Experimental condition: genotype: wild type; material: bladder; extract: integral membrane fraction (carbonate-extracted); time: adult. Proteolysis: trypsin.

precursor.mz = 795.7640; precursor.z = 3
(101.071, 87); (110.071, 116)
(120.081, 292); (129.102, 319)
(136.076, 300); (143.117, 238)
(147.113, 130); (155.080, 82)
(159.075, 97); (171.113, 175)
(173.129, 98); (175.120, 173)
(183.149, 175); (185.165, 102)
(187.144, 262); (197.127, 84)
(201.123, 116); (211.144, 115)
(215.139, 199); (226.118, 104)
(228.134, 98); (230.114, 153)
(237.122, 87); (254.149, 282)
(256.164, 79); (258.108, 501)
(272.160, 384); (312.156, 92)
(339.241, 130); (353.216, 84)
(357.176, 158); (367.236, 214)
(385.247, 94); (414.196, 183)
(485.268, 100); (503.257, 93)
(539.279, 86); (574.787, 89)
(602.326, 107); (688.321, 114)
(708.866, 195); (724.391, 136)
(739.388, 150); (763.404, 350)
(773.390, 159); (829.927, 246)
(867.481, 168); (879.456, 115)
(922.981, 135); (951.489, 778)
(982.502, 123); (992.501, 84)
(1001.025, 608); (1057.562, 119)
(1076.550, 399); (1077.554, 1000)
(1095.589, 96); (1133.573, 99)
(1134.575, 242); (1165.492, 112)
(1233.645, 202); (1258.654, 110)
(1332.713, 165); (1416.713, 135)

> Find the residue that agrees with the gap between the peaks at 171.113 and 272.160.
Difference 101.047, in line with threonine (T) (residue mass 101.048).

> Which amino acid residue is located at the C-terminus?
Arginine, i.e. R.

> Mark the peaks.
- y1, 175.120
- y4, 503.257
- y5, 602.326
- y6, 739.388
- y7, 867.481
- y8, 982.502
- y9, 1095.589
- y10, 1258.654
- y12, 1416.713
- y12²⁺, 708.866
- y13²⁺, 773.390
- y14²⁺, 829.927
- y15²⁺, 879.456
- y16²⁺, 922.981
- y17²⁺, 951.489
- y18²⁺, 1001.025
- y19²⁺, 1057.562
- b2, 171.113
- b3, 272.160
- b4, 385.247
- y18-NH3²⁺, 992.501
- b3-H2O, 254.149
- b4-H2O, 367.236
- a2, 143.117
- int. GT, 159.075
- int. LT-CO, 187.144
- int. LT-H2O, 197.127
- int. LT, 215.139
- imm Q, 101.071
- imm H, 110.071
- imm Y, 136.076

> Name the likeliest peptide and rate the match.
  GLTIVGSVLEGTYLDKHVEAQR, confident

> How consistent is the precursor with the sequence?
The theoretical m/z is 795.7639, which gives an error of +0.1 ppm.